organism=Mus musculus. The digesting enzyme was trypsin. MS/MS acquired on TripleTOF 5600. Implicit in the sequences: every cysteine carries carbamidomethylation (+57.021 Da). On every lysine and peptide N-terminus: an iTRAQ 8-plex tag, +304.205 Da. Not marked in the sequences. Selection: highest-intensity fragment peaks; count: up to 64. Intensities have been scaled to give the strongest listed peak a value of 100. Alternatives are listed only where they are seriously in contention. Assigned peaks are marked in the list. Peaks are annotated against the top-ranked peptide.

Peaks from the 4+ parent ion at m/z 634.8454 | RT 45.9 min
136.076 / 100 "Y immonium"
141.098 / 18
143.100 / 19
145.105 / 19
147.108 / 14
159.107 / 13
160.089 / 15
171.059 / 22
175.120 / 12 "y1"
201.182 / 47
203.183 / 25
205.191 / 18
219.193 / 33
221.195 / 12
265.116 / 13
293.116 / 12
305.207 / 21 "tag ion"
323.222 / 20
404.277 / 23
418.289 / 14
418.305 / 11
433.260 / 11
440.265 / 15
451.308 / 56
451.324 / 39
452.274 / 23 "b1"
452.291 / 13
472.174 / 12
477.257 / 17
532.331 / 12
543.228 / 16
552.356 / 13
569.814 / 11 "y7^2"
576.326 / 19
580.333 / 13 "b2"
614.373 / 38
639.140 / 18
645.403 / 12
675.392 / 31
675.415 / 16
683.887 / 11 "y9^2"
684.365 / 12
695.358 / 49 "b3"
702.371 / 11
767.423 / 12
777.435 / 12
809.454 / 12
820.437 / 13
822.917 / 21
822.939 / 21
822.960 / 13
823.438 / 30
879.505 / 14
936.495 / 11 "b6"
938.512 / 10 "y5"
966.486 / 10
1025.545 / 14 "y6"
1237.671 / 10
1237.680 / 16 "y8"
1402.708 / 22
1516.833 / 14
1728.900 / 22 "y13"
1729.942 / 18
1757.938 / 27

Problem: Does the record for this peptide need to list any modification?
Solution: Modifications to report: none.

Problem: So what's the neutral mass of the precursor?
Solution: The neutral mass is 2535.352 Da, from (m/z − 1.00728) × 4.

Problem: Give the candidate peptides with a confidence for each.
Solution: FQDLGAAYEVLSDSEKR, probability 90%

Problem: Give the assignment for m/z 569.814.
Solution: m/z 569.814 is y7^2: the last 7 residues (LSDSEKR), charge 2+.